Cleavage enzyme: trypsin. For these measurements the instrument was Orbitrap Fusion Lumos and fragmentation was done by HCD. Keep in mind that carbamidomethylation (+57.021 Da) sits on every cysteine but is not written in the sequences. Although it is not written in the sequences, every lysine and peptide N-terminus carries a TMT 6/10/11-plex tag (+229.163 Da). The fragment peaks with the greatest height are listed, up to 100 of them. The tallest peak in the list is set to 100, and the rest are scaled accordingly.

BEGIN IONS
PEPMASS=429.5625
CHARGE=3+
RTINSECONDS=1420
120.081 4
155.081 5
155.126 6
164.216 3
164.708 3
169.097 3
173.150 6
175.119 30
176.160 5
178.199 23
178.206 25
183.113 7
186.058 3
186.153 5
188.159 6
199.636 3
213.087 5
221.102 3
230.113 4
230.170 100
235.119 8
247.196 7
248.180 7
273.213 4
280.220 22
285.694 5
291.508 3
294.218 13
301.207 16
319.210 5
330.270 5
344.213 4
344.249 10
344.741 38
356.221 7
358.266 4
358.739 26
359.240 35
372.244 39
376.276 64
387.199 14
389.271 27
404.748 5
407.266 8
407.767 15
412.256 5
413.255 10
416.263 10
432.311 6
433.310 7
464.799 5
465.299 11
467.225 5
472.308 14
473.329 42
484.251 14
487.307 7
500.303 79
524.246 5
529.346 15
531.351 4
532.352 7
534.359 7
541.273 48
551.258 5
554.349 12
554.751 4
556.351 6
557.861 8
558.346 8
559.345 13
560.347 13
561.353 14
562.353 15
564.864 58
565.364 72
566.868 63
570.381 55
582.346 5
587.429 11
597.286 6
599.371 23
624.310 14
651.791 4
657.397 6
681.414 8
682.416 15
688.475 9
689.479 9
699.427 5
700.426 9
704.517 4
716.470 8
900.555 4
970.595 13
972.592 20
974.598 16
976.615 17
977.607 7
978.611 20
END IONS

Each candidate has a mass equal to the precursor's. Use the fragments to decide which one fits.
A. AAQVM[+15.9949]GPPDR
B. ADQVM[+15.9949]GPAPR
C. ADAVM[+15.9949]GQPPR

AAQVM[+15.9949]GPPDR, candidate A.

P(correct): 99%
Fragment annotation: y1 175.119; y3 387.199; y4 484.251; y5 541.273; b1 301.207; b2 372.244; b3 500.303; b4 599.371; y4-NH3 467.225; y5-NH3 524.246; y6-CH4SO 624.310; b4-NH3 582.346; a1 273.213; a2 344.249; a3 472.308; tag ion 230.170